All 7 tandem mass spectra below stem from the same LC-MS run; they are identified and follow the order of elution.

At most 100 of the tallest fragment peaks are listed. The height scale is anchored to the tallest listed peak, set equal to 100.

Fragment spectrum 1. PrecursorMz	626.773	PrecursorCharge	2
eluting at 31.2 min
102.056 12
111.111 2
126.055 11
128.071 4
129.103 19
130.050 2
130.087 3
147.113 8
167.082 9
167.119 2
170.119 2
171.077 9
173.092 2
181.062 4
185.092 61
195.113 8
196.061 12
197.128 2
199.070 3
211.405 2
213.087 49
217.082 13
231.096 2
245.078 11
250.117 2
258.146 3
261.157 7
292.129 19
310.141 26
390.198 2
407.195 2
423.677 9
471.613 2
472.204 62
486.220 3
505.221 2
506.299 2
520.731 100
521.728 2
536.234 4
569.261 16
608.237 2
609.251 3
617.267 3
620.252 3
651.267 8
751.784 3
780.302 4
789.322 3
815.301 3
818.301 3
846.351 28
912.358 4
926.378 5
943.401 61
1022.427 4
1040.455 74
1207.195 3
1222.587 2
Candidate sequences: {"DPPPPEDDENK": "near certain"}
Modified residues: none
Bonds covered: 9 of 10
Annotated peaks: 102.056 is immonium E | 129.103 is y1-H2O+ | 130.087 is y1-NH3+ | 147.113 is y1+ | 167.119 is int PP-CO | 185.092 is a2+ | 195.113 is int PP | 213.087 is b2+ | 217.082 is int ED-CO | 245.078 is int ED | 261.157 is y2+ | 292.129 is b3-H2O+ | 310.141 is b3+ | 390.198 is y3+ | 407.195 is b4+ | 423.677 is y7++ | 472.204 is y8++ | 505.221 is y4+ | 520.731 is y9++ | 536.234 is int PPPED | 569.261 is y10++ | 620.252 is y5+ | 651.267 is int PPPEDD | 846.351 is y7+ | 926.378 is y8-NH3+ | 943.401 is y8+ | 1040.455 is y9+

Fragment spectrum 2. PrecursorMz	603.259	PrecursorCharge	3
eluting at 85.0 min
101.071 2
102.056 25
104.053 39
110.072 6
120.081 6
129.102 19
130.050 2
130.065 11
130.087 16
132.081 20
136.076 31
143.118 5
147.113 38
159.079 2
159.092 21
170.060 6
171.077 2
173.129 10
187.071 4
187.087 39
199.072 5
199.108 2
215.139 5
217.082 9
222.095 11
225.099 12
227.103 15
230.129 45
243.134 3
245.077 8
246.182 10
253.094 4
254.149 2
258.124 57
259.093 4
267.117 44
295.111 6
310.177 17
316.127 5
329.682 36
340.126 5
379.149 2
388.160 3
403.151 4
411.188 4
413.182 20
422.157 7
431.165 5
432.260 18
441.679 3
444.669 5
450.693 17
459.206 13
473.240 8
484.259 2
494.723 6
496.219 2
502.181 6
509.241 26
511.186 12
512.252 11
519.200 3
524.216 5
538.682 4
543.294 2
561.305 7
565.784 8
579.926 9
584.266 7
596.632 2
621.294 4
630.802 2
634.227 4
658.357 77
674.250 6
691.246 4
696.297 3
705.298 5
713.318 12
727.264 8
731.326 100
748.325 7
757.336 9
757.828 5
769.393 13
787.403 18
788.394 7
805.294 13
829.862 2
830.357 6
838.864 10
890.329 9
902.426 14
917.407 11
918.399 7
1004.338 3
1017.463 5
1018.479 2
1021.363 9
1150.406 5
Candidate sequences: {"MYSHDGNTDEPEWVK": "near certain"}
Modified residues: none
Bonds covered: 13 of 14
Annotated peaks: 102.056 is immonium E | 104.053 is immonium M | 110.072 is immonium H | 129.102 is y1-H2O+ | 130.087 is y1-NH3+ | 136.076 is immonium Y | 147.113 is y1+ | 159.092 is immonium W | 199.072 is int TD-H2O | 199.108 is int EP-CO | 217.082 is int TD | 225.099 is int SH | 227.103 is int EP | 245.077 is int DE | 246.182 is y2+ | 253.094 is int HD | 267.117 is a2+ | 295.111 is b2+ | 316.127 is int EW | 329.682 is y5++ | 340.126 is int SHD | 388.160 is int YSH | 403.151 is b7++ | 413.182 is int PEW | 432.260 is y3+ | 444.669 is b8-H2O++ | 502.181 is b9-H2O++ | 511.186 is b9++ | 512.252 is int PEWV | 519.200 is b4+ | 543.294 is y4-H2O+ | 561.305 is y4+ | 634.227 is b5+ | 658.357 is y5+ | 691.246 is b6+ | 705.298 is y12-NH3++ | 748.325 is y13-H2O++ | 757.336 is y13++ | 769.393 is y6-H2O+ | 787.403 is y6+ | 805.294 is b7+ | 829.862 is y14-H2O++ | 830.357 is y14-NH3++ | 838.864 is y14++ | 902.426 is y7+ | 1004.338 is b9-NH3+ | 1021.363 is b9+ | 1150.406 is b10+

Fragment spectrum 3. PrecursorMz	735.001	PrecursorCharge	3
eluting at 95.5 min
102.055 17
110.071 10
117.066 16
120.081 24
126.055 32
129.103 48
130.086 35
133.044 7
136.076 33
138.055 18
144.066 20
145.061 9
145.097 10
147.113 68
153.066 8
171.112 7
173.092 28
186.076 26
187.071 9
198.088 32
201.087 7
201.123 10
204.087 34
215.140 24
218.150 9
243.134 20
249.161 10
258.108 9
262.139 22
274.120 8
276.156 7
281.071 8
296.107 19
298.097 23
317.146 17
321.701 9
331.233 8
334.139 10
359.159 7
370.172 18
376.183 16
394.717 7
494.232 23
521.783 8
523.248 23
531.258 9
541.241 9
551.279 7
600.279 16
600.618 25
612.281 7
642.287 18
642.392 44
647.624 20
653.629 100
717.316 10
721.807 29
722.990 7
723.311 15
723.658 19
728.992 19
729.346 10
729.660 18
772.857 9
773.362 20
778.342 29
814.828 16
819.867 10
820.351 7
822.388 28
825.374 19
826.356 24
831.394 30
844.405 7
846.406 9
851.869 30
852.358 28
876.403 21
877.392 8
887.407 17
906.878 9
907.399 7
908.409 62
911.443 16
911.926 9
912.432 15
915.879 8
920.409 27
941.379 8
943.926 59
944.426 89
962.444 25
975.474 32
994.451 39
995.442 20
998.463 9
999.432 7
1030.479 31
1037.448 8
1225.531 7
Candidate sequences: {"GSATALM(ox)IRESEDSTDFNDK": "near certain"}
Modified residues: oxidation on M7
Bonds covered: 14 of 19
Annotated peaks: 102.055 is immonium E | 117.066 is a2+ | 120.081 is immonium F | 129.103 is y1-H2O+ | 130.086 is y1-NH3+ | 145.061 is b2+ | 147.113 is y1+ | 198.088 is b3-H2O+ | 262.139 is y2+ | 317.146 is b4+ | 359.159 is y3-NH3+ | 370.172 is y6++ | 376.183 is y3+ | 523.248 is y4+ | 721.807 is y12++ | 728.992 is p-H2O+++ | 778.342 is y13++ | 819.867 is y14-CH4SO++ | 826.356 is y7+ | 851.869 is y14++ | 908.409 is y15++ | 911.926 is y16-CH4SO++ | 912.432 is y16-CH4SO++ isotope | 941.379 is y8+ | 943.926 is y16++ | 944.426 is y16++ isotope | 994.451 is y17++

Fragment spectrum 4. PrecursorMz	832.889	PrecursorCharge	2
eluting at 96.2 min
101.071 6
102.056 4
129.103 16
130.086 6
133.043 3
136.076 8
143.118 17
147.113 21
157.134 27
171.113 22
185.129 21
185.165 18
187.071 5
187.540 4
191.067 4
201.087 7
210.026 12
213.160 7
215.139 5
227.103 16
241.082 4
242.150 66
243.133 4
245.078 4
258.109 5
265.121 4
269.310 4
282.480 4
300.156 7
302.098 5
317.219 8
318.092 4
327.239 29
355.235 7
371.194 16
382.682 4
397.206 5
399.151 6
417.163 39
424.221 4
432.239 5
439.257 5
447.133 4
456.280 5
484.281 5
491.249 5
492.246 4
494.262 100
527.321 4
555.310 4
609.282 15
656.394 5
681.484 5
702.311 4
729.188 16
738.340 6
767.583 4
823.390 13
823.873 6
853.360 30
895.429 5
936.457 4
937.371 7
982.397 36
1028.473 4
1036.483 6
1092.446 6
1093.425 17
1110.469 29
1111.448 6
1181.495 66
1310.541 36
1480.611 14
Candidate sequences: {"ALGLEAQEDEDPSYK": "near certain"}
Modified residues: none
Bonds covered: 12 of 14
Annotated peaks: 101.071 is immonium Q | 102.056 is immonium E | 129.103 is y1-H2O+ | 130.086 is y1-NH3+ | 136.076 is immonium Y | 143.118 is int LG-CO | 147.113 is y1+ | 157.134 is a2+ | 171.113 is int LG | 185.129 is b2+ | 201.087 is int EA | 215.139 is int LE-CO | 242.150 is b3+ | 243.133 is int LE | 245.078 is int ED | 258.109 is int QE | 300.156 is int GLE | 327.239 is a4+ | 355.235 is b4+ | 371.194 is int GLEA | 397.206 is y3+ | 456.280 is a5+ | 484.281 is b5+ | 494.262 is y4+ | 527.321 is a6+ | 555.310 is b6+ | 609.282 is y5+ | 738.340 is y6+ | 823.873 is p-H2O++ | 853.360 is y7+ | 982.397 is y8+ | 1092.446 is y9-H2O+ | 1093.425 is y9-NH3+ | 1110.469 is y9+ | 1181.495 is y10+ | 1310.541 is y11+

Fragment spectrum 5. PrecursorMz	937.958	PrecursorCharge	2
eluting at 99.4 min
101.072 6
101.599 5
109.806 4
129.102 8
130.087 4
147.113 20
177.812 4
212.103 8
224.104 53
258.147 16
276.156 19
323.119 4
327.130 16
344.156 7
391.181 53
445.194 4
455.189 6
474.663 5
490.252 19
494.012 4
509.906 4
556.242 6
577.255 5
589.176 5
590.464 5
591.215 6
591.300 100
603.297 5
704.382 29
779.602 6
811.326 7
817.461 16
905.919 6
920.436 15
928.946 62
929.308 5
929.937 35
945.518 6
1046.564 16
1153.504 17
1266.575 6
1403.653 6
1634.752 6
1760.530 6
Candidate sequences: {"(ac)-AQDQTQDTQLITVDEK": "near certain"}
Modified residues: acetylation on the N-terminus
Bonds covered: 9 of 15
Annotated peaks: 101.072 is immonium Q | 129.102 is y1-H2O+ | 130.087 is y1-NH3+ | 147.113 is y1+ | 224.104 is b2-H2O+ | 258.147 is y2-H2O+ | 276.156 is y2+ | 391.181 is y3+ | 445.194 is int TVDE | 490.252 is y4+ | 591.300 is y5+ | 704.382 is y6+ | 811.326 is b7-H2O+ | 817.461 is y7+ | 928.946 is p-H2O++ | 945.518 is y8+ | 1046.564 is y9+ | 1153.504 is b10-H2O+ | 1266.575 is b11-H2O+

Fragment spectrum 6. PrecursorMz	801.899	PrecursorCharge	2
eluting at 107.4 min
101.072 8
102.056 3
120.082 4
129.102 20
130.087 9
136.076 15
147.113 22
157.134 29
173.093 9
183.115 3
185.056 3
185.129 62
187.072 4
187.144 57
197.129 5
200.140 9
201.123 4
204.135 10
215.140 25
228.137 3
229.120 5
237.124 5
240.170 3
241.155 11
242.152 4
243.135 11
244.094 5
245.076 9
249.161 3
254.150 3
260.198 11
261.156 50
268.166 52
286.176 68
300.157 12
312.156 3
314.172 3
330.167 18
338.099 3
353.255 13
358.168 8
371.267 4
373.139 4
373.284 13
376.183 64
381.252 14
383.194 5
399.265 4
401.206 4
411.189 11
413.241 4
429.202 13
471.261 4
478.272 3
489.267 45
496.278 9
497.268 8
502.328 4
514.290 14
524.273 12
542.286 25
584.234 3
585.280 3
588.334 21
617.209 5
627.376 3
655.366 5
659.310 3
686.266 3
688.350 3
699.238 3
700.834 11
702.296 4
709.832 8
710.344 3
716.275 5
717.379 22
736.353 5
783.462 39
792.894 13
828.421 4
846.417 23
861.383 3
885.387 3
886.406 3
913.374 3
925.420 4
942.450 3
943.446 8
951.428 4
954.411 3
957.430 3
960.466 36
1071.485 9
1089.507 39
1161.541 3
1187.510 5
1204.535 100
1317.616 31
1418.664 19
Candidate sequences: {"LATLDENEEVIDGGK": "near certain"}
Modified residues: none
Bonds covered: 13 of 14
Annotated peaks: 102.056 is immonium E | 129.102 is y1-H2O+ | 130.087 is y1-NH3+ | 147.113 is y1+ | 157.134 is a2+ | 173.093 is int AT | 185.129 is b2+ | 187.144 is int TL-CO | 197.129 is int TL-H2O | 201.123 is int LD-CO | 204.135 is y2+ | 215.140 is int TL | 229.120 is int LD | 244.094 is int EN | 245.076 is int DE | 261.156 is y3+ | 268.166 is b3-H2O+ | 286.176 is b3+ | 312.156 is int TLD-H2O | 330.167 is int TLD | 358.168 is y4-H2O+ | 371.267 is a4+ | 376.183 is y4+ | 381.252 is b4-H2O+ | 399.265 is b4+ | 401.206 is int ATLD | 471.261 is y5-H2O+ | 489.267 is y5+ | 496.278 is b5-H2O+ | 514.290 is b5+ | 588.334 is y6+ | 659.310 is y12++ | 700.834 is y13-H2O++ | 709.832 is y13++ | 717.379 is y7+ | 736.353 is y14-H2O++ | 792.894 is p-H2O++ | 828.421 is y8-H2O+ | 846.417 is y8+ | 886.406 is b8+ | 942.450 is y9-H2O+ | 943.446 is y9-NH3+ | 960.466 is y9+ | 1071.485 is y10-H2O+ | 1089.507 is y10+ | 1187.510 is y11-NH3+ | 1204.535 is y11+ | 1317.616 is y12+ | 1418.664 is y13+

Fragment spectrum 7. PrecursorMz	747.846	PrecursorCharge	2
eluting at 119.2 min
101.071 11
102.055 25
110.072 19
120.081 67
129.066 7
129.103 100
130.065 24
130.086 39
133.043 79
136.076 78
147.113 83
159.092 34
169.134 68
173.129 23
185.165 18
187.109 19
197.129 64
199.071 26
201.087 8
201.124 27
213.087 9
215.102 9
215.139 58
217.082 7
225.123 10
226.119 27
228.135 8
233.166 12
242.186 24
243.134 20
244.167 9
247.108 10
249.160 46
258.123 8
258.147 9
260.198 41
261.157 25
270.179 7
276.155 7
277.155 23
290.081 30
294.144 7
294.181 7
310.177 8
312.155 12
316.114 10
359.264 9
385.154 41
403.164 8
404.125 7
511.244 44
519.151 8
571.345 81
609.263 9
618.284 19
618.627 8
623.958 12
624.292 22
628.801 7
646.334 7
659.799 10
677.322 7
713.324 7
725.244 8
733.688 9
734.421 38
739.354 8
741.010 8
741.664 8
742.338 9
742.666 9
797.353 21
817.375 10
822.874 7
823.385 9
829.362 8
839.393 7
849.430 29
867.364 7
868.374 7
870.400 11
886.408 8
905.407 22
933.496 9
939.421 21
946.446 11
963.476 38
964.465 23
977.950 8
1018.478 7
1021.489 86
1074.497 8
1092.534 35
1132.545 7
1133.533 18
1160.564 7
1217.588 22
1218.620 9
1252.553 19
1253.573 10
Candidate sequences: {"ELC(cam)ENDYPDVLK": "near certain"}
Modified residues: carbamidomethylation on C3
Bonds covered: 9 of 11
Annotated peaks: 102.055 is a1+ | 129.103 is y1-H2O+ | 130.086 is y1-NH3+ | 133.043 is immonium C(cam) | 136.076 is immonium Y | 147.113 is y1+ | 215.139 is a2+ | 225.123 is b2-H2O+ | 242.186 is y2-H2O+ | 243.134 is b2+ | 260.198 is y2+ | 312.155 is int PDV | 359.264 is y3+ | 385.154 is b3-H2O+ | 403.164 is b3+ | 404.125 is int C(cam)EN | 519.151 is int C(cam)END | 571.345 is y5+ | 734.421 is y6+ | 849.430 is y7+ | 946.446 is y8-NH3+ | 963.476 is y8+ | 1074.497 is y9-H2O+ | 1092.534 is y9+ | 1252.553 is y10+

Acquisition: The sample was sourced from Homo sapiens. These are HCD spectra.